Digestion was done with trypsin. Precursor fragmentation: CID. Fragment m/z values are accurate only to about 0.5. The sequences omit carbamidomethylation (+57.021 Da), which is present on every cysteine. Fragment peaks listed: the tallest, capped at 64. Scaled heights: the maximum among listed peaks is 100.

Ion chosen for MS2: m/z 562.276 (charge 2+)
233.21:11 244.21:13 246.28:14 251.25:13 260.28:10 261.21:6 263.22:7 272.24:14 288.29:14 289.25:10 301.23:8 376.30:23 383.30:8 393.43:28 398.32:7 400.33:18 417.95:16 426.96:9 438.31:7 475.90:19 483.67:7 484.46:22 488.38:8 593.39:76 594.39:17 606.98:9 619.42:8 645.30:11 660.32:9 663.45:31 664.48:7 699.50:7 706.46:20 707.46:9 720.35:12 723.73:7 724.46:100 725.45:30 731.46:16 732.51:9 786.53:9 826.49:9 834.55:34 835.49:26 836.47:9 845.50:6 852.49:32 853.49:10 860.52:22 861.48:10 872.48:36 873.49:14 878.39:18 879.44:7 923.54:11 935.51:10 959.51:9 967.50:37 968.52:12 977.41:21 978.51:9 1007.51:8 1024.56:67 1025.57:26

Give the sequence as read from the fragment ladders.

The neutral mass calculated from the precursor m/z 562.276 and charge 2+ is 1122.537 Da.

y series, C-terminal end first, starting from the mass of water plus a proton (19.018):
y2 246.28: +227.26 = a gap consistent with A + R, or K/Q + V, or L/I + N
y3 393.43: +147.15 = F
y5 593.39: +199.96 = a gap consistent with A + E, or L/I + S, or T + V
y6 724.46: +131.07 = M
y7 852.49: +128.03 = K/Q
y8 967.50: +115.01 = D
y9 1024.56: +57.06 = G
Beyond the last y ion, up to the whole peptide (MH+): 98.98 = V

Stepping through the b ions from the N-terminus, beginning from a proton (1.007):
b? 272.24: +271.23 = a gap consistent with D + R
b? 400.33: +128.09 = K/Q
b? 660.32: +259.99 = a gap consistent with E + M, or F + L/I, or L/I + M(+15.99), or P + Y
b? 731.46: +71.14 = A
b? 878.39: +146.93 = F
The whole peptide (MH+ - H2O) lies 227.14 above the last b ion, matching a gap consistent with A + R, or K/Q + V, or L/I + N

Across the two ladders, b 660.32 to the complement of y 593.39: 129.16 = E

Reading, N- to C-terminus: VGD(K/Q)MEAF[227.26] (unresolved stretches are given as masses).

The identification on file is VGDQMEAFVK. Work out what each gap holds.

- VK: calculated 227.163, observed 227.26
The whole peptide comes to 1122.538 Da, against 1122.537 measured.

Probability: 99%
Peak labels: 244.21 [a3+] | 246.28 [y2+] | 272.24 [b3+] | 376.30 [y3-NH3+] | 383.30 [b4-NH3+] | 393.43 [y3+] | 400.33 [b4+] | 426.96 [y7++] | 484.46 [y8++] | 593.39 [y5+] | 594.39 [y5+ isotope] | 660.32 [b6+] | 706.46 [y6-H2O+] | 724.46 [y6+] | 725.45 [y6+ isotope] | 731.46 [b7+] | 732.51 [b7+ isotope] | 852.49 [y7+] | 853.49 [y7+ isotope] | 860.52 [b8-H2O+] | 861.48 [b8-H2O+ isotope] | 878.39 [b8+] | 879.44 [b8+ isotope] | 959.51 [b9-H2O+] | 967.50 [y8+] | 968.52 [y8+ isotope] | 1007.51 [y9-NH3+] | 1024.56 [y9+] | 1025.57 [y9+ isotope]